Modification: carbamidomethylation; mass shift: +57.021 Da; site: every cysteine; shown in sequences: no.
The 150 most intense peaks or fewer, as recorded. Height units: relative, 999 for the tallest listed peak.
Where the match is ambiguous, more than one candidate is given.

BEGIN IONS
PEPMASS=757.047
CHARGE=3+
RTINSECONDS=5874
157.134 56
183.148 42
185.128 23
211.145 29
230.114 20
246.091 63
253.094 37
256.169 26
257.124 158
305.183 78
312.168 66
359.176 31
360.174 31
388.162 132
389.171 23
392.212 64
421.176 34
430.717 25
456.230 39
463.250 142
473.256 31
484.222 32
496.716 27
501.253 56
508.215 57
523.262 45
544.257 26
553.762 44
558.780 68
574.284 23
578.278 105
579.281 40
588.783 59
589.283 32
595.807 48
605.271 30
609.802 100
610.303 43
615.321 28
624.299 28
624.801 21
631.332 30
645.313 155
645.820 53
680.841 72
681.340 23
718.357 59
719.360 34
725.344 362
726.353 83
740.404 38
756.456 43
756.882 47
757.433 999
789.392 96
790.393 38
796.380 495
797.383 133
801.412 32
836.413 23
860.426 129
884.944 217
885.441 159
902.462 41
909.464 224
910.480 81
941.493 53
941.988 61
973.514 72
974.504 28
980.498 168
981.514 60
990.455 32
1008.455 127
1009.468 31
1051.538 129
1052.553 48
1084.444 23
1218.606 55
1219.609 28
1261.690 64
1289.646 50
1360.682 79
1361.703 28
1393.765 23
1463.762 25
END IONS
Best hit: AANMIPAHDSPLAALAFDASGTK (confidence 99%)
Chemical formula: C99H157N27O32S; Monoisotopic mass: 2268.1209 Da; Matched intensity: 62%; Cleavages seen: 15 of 22; Order not shown by the fragments: A1-N3, A7-H8, D9-S10, P11-L12, G21-K23
Annotation: 305.183 y3; 392.212 y4; 463.250 y5; 578.278 y6; 725.344 y7; 796.380 y8; 909.464 y9; 980.498 y10; 1051.538 y11; 1261.690 y13; 631.332 y13++; 1463.762 y15; 836.413 y17++; 884.944 y18++; 941.493 y19++; 257.124 b3; 388.162 b4; 501.253 b5; 1008.455 b10; 1218.606 b12; 609.802 b12++; 1289.646 b13; 645.313 b13++; 1360.682 b14; 680.841 b14++; 484.222 b5-NH3; 990.455 b10-H2O; 544.257 b11-H2O++; 473.256 a5; 157.134 int LA-CO; 183.148 int IP-CO; 185.128 int LA; 211.145 int IP; 246.091 int NM; 253.094 int HD; 359.176 int NMI; 456.230 int NMIP; 508.215 int PAHDS; 605.271 int PAHDSP; 579.281 y6 isotope; 610.303 b12++ isotope; 645.820 b13++ isotope; 681.340 b14++ isotope; 726.353 y7 isotope; 797.383 y8 isotope; 885.441 y18++ isotope; 941.988 y19++ isotope; 1219.609 b12 isotope

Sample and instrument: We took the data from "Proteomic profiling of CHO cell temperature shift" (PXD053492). Organism of origin: Cricetulus griseus. Recorded for this sample: strain: CHO-K1 (monoclonal antibody producing); material: cells; medium: SFM-II; treatment: temperature shift to 31 °C. Proteolysis was carried out with trypsin. The measurements used Orbitrap Eclipse as the mass spectrometer and HCD for fragmentation.